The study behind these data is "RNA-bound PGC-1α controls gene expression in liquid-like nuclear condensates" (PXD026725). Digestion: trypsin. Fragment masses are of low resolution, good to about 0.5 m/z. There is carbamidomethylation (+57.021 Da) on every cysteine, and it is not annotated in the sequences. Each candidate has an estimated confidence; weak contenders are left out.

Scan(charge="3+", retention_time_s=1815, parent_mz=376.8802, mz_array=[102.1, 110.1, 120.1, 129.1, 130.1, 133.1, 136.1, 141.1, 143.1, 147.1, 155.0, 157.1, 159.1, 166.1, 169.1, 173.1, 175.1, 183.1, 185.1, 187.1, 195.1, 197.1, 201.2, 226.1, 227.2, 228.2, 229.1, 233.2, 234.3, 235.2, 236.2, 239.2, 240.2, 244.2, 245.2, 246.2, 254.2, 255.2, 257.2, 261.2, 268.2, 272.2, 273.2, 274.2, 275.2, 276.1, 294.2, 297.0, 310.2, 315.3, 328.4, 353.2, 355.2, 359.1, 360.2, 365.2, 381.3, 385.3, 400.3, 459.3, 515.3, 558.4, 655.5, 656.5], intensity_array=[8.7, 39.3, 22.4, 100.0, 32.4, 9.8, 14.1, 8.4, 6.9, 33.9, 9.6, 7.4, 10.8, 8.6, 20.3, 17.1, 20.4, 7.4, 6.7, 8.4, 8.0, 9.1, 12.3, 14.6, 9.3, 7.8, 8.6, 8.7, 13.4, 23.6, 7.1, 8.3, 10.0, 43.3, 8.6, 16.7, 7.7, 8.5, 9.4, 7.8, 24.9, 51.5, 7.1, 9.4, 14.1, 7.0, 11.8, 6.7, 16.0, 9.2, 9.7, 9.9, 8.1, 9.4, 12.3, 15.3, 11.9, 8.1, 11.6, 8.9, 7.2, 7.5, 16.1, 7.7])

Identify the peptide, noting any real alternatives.
EAALEAAVLNK
Reliability: 95%

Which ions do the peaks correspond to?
{"y1": 147.1, "y2": 261.2, "b2": 201.2, "b3": 272.2, "b4": 385.3, "y1-18": 129.1, "b2-18": 183.1, "b3-18": 254.2, "a1": 102.1, "a2": 173.1, "a3": 244.2}

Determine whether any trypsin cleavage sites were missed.
No, none.

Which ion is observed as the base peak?
m/z 129.1, ion y1-18, the last residue (K), charge 1+ after loss of water.

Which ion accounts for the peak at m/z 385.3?
The peak at m/z 385.3 is the ion b4, which here means the first 4 residues (EAAL), charge 1+.

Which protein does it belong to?
Constitutive coactivator of PPAR-gamma-like protein 1 (FAM120A, Q6A0A9), residues 1100 to 1110.